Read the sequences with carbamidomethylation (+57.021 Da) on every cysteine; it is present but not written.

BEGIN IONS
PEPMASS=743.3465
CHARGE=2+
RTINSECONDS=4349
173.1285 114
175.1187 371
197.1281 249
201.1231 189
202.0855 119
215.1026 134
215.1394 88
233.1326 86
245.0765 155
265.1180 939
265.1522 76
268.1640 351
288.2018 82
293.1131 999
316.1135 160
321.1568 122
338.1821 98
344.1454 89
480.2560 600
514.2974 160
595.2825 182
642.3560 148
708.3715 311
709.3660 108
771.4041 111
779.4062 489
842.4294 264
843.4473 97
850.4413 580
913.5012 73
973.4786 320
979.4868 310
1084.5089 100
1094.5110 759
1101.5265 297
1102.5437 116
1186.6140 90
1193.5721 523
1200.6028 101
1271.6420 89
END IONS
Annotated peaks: y1+ (175.1187); internal VD (215.1026); internal DE (245.0765); a2+ (265.1180); b2+ (293.1131); internal DEA (316.1135); y2-NH3+ (321.1568); y2+ (338.1821); internal EVD (344.1454); y4+ (480.2560); y5+ (595.2825); y6+ (708.3715); y7+ (779.4062); y8+ (850.4413); y9+ (979.4868); y10+ (1094.5110); y11+ (1193.5721)
Likeliest peptide: YEVDEAALDAAYR
ID confidence: 99%
Mods: none
Molecular formula: C65H96N16O24
Calculated monoisotopic mass: 1484.6783 Da
Precursor error: +0.1 ppm
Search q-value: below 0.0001
Protein match: Co-chaperone protein HscB homolog (hscB, Q1LPL2)
Position in protein: 15-27
Organism: Cupriavidus metallidurans
Apparently also in the isolation window: LTAVQMAEQPELR (2+), giving b2+ (215.1394); y2+ (288.2018); y4+ (514.2974); y5+ (642.3560); y6+ (771.4041); y8+ (973.4786); y10+ (1200.6028); y11+ (1271.6420)

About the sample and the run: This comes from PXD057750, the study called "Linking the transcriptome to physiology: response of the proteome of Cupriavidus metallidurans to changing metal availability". The sample was sourced from Cupriavidus metallidurans CH34. Ultrasonication, ultracentrifugation into soluble and membrane fractions, SP3 digestion with trypsin/Lys-C, C18 cleanup; 180 min nanoLC gradient, Orbitrap Exploris 480 with FAIMS, label-free. Experimental condition: medium: Tris-buffered mineral salt medium with sodium gluconate. Proteins were digested with trypsin. Instrument = Orbitrap Exploris 480; fragmentation = HCD.